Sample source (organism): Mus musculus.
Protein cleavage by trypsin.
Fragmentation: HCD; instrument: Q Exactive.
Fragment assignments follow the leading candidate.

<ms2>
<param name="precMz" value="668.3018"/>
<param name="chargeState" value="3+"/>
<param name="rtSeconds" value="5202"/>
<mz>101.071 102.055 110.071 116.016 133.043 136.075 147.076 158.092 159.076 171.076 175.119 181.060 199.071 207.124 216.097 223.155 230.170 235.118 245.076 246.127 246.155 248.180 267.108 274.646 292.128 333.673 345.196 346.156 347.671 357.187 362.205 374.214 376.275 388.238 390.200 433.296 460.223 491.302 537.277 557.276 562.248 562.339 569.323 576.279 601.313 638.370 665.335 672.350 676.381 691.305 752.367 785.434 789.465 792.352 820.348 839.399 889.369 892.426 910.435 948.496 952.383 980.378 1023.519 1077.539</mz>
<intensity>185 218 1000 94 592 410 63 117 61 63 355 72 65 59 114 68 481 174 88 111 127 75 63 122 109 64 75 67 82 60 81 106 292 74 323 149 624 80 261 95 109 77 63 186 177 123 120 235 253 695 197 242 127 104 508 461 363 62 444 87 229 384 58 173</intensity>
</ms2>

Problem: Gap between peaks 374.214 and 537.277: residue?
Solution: gap=163.063; residue=tyrosine (Y); residue mass=163.063

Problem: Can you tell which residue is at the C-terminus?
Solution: R, that is, arginine.

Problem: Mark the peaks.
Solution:
immonium Q: 101.071
immonium E: 102.055
immonium C(cam): 133.043
immonium Y: 136.075
y1-NH3: 158.092
y1: 175.119
tag ion: 230.170
y2: 246.155
y3-NH3: 357.187
a1: 362.205
y3: 374.214
b1: 390.200
y4: 537.277
b2: 576.279
y5: 665.335
b3: 691.305
y6: 752.367
a4: 792.352
b4: 820.348
y7: 839.399
y8-H2O: 892.426
y8: 910.435
a5: 952.383
b5: 980.378
y9: 1023.519

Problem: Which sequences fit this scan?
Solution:
  (tmt)-C(cam)WDEC(cam)IASSQYQAR - 0.99

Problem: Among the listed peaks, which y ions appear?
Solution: y1, y2, y3, y4, y5, y6, y7, y8 and y9.

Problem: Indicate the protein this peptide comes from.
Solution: Xanthine dehydrogenase/oxidase (Xdh, Q00519), residues 970 to 983.

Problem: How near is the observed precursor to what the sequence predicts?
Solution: Calculated m/z 668.3031 implies an error of -2.0 ppm.